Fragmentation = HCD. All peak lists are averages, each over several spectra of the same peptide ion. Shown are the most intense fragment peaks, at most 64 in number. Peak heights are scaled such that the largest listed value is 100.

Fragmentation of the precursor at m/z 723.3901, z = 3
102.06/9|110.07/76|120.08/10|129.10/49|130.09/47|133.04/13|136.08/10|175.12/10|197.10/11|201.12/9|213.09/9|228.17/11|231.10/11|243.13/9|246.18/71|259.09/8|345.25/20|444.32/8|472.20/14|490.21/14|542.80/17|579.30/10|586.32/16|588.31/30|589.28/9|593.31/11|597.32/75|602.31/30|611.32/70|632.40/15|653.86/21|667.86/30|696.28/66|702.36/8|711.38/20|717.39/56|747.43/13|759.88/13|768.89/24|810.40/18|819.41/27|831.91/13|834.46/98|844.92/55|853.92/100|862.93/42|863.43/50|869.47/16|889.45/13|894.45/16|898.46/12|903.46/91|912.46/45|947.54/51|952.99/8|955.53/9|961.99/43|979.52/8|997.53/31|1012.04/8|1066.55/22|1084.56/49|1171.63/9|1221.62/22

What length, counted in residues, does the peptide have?
19 residues long.

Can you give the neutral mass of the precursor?
Multiplying (m/z − 1.00728) by 3 gives a neutral mass of 2167.148 Da.

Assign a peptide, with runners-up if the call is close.
EEEIRVLQSHISDTSVVVK
Certainty: confident

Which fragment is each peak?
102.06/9 a1|110.07/76 Imm-H|120.08/10 none|129.10/49 y1-H2O|130.09/47 y1-NH3|133.04/13 none|136.08/10 none|175.12/10 none|197.10/11 none|201.12/9 int(IS)|213.09/9 none|228.17/11 y2-H2O|231.10/11 a2|243.13/9 int(EI)|246.18/71 y2|259.09/8 b2|345.25/20 y3|444.32/8 y4|472.20/14 none|490.21/14 none|542.80/17 none|579.30/10 none|586.32/16 y11++|588.31/30 none|589.28/9 none|593.31/11 none|597.32/75 none|602.31/30 b10-H2O++|611.32/70 b10++|632.40/15 y6|653.86/21 none|667.86/30 b11++|696.28/66 none|702.36/8 b12-H2O++|711.38/20 b12++|717.39/56 prec-H2O+++|747.43/13 y7|759.88/13 b13-H2O++|768.89/24 b13++|810.40/18 b14-H2O++|819.41/27 b14++|831.91/13 none|834.46/98 y8|844.92/55 none|853.92/100 b15-H2O++|862.93/42 b15++|863.43/50 b15++ M+1|869.47/16 b7|889.45/13 none|894.45/16 none|898.46/12 none|903.46/91 b16-H2O++|912.46/45 b16++|947.54/51 y9|952.99/8 b17-H2O++|955.53/9 y17++|961.99/43 b17++|979.52/8 b8-H2O|997.53/31 b8|1012.04/8 none|1066.55/22 b9-H2O|1084.56/49 b9|1171.63/9 y11|1221.62/22 b10

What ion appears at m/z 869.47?
m/z 869.47 is b7: the first 7 residues (EEEIRVL), charge 1+.

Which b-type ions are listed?
b2, b7, b8, b9, b10, b11, b12, b13, b14, b15, b16 and b17.

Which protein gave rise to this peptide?
Keratin, type II cuticular Hb6 (KRT86, O43790), residues 244 to 262 (not unique: other genes encoding it, 1).